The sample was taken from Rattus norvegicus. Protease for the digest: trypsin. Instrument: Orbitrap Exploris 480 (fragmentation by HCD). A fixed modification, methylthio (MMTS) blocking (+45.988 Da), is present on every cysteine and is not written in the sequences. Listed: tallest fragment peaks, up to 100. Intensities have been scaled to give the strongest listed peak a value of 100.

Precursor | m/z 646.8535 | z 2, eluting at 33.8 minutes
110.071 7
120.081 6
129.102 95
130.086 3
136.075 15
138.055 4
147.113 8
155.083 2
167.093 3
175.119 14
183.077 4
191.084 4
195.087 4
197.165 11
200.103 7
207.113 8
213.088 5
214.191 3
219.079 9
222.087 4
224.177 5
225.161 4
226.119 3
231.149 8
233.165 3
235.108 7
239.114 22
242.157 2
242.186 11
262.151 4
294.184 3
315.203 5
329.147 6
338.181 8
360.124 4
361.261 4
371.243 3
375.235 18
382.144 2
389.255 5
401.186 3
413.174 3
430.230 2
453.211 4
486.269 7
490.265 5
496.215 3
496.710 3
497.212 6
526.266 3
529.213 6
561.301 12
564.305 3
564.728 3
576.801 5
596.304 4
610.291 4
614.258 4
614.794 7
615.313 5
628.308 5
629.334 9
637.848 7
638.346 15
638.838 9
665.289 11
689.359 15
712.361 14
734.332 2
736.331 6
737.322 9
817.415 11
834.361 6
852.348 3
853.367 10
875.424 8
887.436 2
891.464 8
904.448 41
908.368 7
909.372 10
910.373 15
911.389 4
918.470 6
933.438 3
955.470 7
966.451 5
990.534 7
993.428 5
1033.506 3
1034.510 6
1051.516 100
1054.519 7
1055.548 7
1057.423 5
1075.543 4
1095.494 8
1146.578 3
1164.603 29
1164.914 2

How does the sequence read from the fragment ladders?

The precursor m/z of 646.8535 at charge 2+ translates to a neutral mass of 1291.692 Da.

Starting from water plus a proton (19.018), the y series reads from the C-terminus:
y1 175.119: +156.101 = R
y2 262.151: +87.032 = S
y3 375.235: +113.084 = L/I
y4 490.265: +115.030 = D
y5 561.301: +71.036 = A
y6 689.359: +128.058 = Q
y7 817.415: +128.056 = Q
y8 904.448: +87.033 = S
y9 1051.516: +147.068 = F
y10 1164.603: +113.087 = L/I
Mass difference, last y ion to MH+: 128.10 = K

Series: b; read from: N-terminus; start: a proton (1.007):
b2 242.186: +241.179 = a gap (could be K + L/I, in either order)
b3 389.255: +147.069 = F
b? 918.470: +529.215 = a gap that this step does not resolve
From the last b ion to the whole peptide (MH+, less water): 356.22 = a gap that this step does not resolve

matched_peptide = KIFSQQADLSR; calculated_mass = 1291.688 Da. These steps cannot tell L from I.

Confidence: firm
Peak labels: 1051.52 -> y9+ | 904.45 -> y8+ | 1164.60 -> y10+ | 375.24 -> y3+ | 689.36 -> y6+ | 638.35 -> p-NH3++ | 175.12 -> y1+ | 561.30 -> y5+ | 242.19 -> b2+ | 817.42 -> y7+ | 637.85 -> p-H2O++ | 120.08 -> imm(F) | 918.47 -> b8+ | 224.18 -> b2-H2O+ | 389.26 -> b3+ | 490.27 -> y4+ | 361.26 -> a3+ | 225.16 -> b2-NH3+ | 262.15 -> y2+ | 371.24 -> b3-H2O+ | 1033.51 -> y9-H2O+ | 214.19 -> a2+ | 1146.58 -> y10-H2O+ | 526.27 -> y9++
Apparently also in the isolation window: AQEIDQSNDFK/2 at m/z 647.80, with 147.11 -> y1+ | 200.10 -> b2+ | 294.18 -> y2+ | 329.15 -> b3+ | 853.37 -> y7+ | 966.45 -> y8+ | 1095.49 -> y9+